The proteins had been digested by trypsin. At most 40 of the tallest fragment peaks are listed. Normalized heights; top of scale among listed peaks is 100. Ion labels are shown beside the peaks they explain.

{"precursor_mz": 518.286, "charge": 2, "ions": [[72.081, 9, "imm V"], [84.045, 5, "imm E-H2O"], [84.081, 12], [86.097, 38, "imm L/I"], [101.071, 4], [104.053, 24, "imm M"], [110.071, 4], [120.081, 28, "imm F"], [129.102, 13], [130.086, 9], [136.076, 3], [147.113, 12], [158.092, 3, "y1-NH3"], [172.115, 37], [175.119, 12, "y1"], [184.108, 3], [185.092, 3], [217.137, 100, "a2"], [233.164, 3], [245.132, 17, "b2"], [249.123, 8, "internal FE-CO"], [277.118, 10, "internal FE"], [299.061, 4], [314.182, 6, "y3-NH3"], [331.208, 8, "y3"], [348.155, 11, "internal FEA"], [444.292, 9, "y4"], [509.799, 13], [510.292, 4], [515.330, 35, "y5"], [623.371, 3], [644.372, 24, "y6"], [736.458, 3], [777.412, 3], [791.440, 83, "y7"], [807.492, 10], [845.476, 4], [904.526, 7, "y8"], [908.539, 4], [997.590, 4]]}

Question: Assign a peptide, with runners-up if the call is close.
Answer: MIFEAIGVR
Estimated probability: 99%